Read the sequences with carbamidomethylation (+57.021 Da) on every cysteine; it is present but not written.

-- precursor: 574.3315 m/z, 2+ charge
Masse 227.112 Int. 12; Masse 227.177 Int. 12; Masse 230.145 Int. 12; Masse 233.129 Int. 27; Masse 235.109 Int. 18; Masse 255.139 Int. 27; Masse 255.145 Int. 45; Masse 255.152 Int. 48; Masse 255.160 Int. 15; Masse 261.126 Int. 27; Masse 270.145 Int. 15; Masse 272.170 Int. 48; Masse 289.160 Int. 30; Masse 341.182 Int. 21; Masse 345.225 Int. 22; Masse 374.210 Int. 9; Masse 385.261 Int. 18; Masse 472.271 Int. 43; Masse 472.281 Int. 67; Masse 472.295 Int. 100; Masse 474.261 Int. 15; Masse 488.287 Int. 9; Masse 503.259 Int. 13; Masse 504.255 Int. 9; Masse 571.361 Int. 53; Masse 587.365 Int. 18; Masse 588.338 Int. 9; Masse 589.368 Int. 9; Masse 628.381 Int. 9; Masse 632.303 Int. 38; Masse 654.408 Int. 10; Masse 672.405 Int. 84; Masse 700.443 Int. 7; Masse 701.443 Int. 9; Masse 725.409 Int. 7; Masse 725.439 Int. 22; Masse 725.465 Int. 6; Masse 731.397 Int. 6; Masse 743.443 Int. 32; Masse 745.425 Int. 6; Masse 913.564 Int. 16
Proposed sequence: SFQGKKSIPR - probable
PTMs: none; Precursor mass error: -2.2 ppm; Explained intensity: 21%; Source protein: Dihydropyrimidinase-related protein 4 (Dpysl4, O35098); Organism: Mus musculus; Precursor neutral mass: 1146.648 Da
Fragment annotation:
Masse 227.112 Int. 12 "?"; Masse 227.177 Int. 12 "?"; Masse 230.145 Int. 12 "?"; Masse 233.129 Int. 27 "?"; Masse 235.109 Int. 18 "b2"; Masse 255.139 Int. 27 "?"; Masse 255.145 Int. 45 "y2-NH3"; Masse 255.152 Int. 48 "?"; Masse 255.160 Int. 15 "?"; Masse 261.126 Int. 27 "?"; Masse 270.145 Int. 15 "?"; Masse 272.170 Int. 48 "y2"; Masse 289.160 Int. 30 "?"; Masse 341.182 Int. 21 "?"; Masse 345.225 Int. 22 "?"; Masse 374.210 Int. 9 "?"; Masse 385.261 Int. 18 "y3"; Masse 472.271 Int. 43 "?"; Masse 472.281 Int. 67 "y4"; Masse 472.295 Int. 100 "?"; Masse 474.261 Int. 15 "?"; Masse 488.287 Int. 9 "?"; Masse 503.259 Int. 13 "?"; Masse 504.255 Int. 9 "?"; Masse 571.361 Int. 53 "?"; Masse 587.365 Int. 18 "?"; Masse 588.338 Int. 9 "?"; Masse 589.368 Int. 9 "?"; Masse 628.381 Int. 9 "?"; Masse 632.303 Int. 38 "?"; Masse 654.408 Int. 10 "?"; Masse 672.405 Int. 84 "?"; Masse 700.443 Int. 7 "?"; Masse 701.443 Int. 9 "?"; Masse 725.409 Int. 7 "?"; Masse 725.439 Int. 22 "?"; Masse 725.465 Int. 6 "?"; Masse 731.397 Int. 6 "?"; Masse 743.443 Int. 32 "?"; Masse 745.425 Int. 6 "?"; Masse 913.564 Int. 16 "y8"

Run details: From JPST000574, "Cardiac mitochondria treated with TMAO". Sampled organism(s): Mus musculus. Protease for the digest: trypsin. Acquisition was done on TripleTOF 5600.